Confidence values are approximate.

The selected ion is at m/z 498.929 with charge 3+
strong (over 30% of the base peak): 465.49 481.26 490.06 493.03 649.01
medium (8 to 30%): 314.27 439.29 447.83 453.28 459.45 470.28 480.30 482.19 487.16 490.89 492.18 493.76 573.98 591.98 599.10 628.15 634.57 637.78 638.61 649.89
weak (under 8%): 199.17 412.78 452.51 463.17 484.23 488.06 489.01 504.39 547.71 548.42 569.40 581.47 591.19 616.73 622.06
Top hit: TPDSSLPGLHMLAR
Estimated probability: 90%
Could also be: none
Elemental formula: C64H107N19O20S | Bond coverage: 5 of 13 | Protein match: Prostaglandin F2 receptor negative regulator (PTGFRN, A0A3Q2I8G7) | Protein positions: 452-465 | Organism: Equus caballus
Peak labels: y4 (490.06); y8^2 (447.83); y9^2 (504.39); y12^2 (649.01); y13^3 (465.49); b2 (199.17); b5-H2O (470.28); b3 or y5^2 (314.27); parent-H2O^3 (493.03)

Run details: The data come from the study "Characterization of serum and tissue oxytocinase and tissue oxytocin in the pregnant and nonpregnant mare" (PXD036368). Species of origin: Equus caballus. The study characterizes oxytocinase (LNPEP) and oxytocin (OXT) in mares across reproductive states and tissues. For LC-MS/MS, SDS-PAGE gel bands at the expected molecular weights of LNPEP (about 115-150 kDa) and OXT (about 10-17 kDa) were excised from equine tissue extracts to confirm protein identity. The protein sample was treated with trypsin for digestion. The experiment used Orbitrap Fusion as its mass spectrometer. Fragment m/z values are accurate only to about 0.5.